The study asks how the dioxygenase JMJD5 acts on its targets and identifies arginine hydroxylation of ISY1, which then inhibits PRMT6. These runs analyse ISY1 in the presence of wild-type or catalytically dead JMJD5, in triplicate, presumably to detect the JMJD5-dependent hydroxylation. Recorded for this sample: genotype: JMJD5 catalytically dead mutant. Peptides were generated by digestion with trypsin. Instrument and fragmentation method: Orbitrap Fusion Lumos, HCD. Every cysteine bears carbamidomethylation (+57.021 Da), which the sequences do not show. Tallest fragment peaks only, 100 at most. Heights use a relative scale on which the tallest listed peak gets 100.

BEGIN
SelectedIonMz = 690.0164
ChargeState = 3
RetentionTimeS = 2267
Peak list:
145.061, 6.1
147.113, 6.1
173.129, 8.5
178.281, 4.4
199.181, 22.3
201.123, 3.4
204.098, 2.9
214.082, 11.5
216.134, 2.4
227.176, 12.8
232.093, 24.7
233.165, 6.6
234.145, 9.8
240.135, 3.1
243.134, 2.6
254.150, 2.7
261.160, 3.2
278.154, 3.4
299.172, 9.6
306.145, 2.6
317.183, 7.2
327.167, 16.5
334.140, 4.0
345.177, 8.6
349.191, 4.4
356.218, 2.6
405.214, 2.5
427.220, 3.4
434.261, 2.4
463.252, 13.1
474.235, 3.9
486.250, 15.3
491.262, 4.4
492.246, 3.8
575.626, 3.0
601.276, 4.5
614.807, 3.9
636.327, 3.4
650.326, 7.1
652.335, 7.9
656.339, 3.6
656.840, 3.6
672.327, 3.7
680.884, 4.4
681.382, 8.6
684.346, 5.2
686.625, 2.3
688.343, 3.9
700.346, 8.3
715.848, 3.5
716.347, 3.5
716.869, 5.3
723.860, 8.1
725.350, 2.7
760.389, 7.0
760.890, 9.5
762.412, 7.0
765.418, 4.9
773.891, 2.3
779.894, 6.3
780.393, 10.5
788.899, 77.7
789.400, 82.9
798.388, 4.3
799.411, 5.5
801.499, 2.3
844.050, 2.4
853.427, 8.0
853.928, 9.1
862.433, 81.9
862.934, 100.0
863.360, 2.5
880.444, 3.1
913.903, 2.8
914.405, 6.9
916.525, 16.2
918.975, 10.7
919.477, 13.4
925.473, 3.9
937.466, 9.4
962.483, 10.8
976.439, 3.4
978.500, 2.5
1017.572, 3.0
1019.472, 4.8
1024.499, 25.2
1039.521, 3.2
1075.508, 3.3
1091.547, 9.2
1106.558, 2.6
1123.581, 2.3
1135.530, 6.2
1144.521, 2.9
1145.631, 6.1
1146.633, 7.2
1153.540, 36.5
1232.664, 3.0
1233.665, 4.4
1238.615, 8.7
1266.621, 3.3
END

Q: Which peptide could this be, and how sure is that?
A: SGSLFGSSRVQYVVDHAMK
How sure: 0.99

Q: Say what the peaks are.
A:
ion	m/z
b2	145.061
y1	147.113
a3	204.098
b3-H2O	214.082
b3	232.093
y2	278.154
a4	317.183
b4-H2O	327.167
b4	345.177
y3	349.191
int. GSLF	405.214
b5-H2O	474.235
y4	486.250
b5	492.246
y5	601.276
parent-NH3^3+	684.346
y6	700.346
y12^2+	716.869
y13^2+	760.389
y13^2+ M+1	760.890
y14-H2O^2+	779.894
y14-NH3^2+	780.393
y14^2+	788.899
y14^2+ M+1	789.400
y7	799.411
y15-H2O^2+	853.427
y15-NH3^2+	853.928
y15^2+	862.433
y15^2+ M+1	862.934
y16^2+	918.975
y16^2+ M+1	919.477
y8	962.483
b10	978.500
b11	1106.558

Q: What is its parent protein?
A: Anaphase-promoting complex subunit 1 (ANAPC1, Q9H1A4, Homo sapiens), residues 227 to 245.

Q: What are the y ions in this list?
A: y1, y2, y3, y4, y5, y6, y7, y8, y12, y13, y14, y15 and y16.